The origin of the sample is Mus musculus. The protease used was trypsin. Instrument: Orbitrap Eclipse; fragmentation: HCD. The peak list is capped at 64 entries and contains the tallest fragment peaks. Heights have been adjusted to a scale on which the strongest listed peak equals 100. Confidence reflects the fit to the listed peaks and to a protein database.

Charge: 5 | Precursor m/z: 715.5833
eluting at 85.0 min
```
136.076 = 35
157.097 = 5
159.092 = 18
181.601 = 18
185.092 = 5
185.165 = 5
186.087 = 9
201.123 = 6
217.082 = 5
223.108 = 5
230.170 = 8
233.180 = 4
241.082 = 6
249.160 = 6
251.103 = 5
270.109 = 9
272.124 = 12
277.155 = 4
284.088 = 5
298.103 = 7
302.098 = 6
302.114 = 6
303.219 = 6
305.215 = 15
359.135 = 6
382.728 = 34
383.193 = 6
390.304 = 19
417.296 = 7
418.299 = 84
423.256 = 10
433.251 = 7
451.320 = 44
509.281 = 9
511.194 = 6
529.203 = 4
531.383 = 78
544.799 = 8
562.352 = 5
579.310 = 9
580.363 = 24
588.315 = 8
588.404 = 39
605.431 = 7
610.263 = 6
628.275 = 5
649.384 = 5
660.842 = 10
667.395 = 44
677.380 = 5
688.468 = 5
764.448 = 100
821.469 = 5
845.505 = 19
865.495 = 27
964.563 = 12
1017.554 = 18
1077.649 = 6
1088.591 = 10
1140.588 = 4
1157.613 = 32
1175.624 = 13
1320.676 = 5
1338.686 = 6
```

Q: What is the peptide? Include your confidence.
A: [TMTpro]-ILGQEGDASYLASEISTWDGVIVTPSEK[TMTpro], 0.99

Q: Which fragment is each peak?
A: 451.320 y1 +K[TMTpro], 580.363 y2 +E, 667.395 y3 +S, 764.448 y4 +P, 382.728 y4++, 865.495 y5 +T, 433.251 y5++, 964.563 y6 +V, 1077.649 y7 +I, 418.299 b1 +[TMTpro]-I, 531.383 b2 +L, 588.404 b3 +G, 845.505 b5 +QE, 1017.554 b7 +GD, 1088.591 b8 +A, 1175.624 b9 +S, 1338.686 b10 +Y, 562.352 y2-H2O, 649.384 y3-H2O, 1157.613 b9-H2O, 1320.676 b10-H2O, 390.304 a1, 157.097 int(GV), 185.092 int(PS), 186.087 int(GQ), 201.123 int(IS), 217.082 int(SE), 223.108 int(SY-CO), 249.160 int(YL-CO), 251.103 int(SY), 272.124 int(DGV), 277.155 int(YL), 284.088 int(EGD-H2O), 302.098 int(EGD), 302.114 int(WD), 359.135 int(WDG), 136.076 imm(Y), 159.092 imm(W), 305.215 whole tag

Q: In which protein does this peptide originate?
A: Interleukin enhancer-binding factor 2 (Ilf2, Q9CXY6), residues 329 to 356.

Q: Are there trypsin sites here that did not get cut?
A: Zero missed sites.

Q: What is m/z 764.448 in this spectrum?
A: m/z 764.448 is y4: the last 4 residues (PSEK), charge 1+.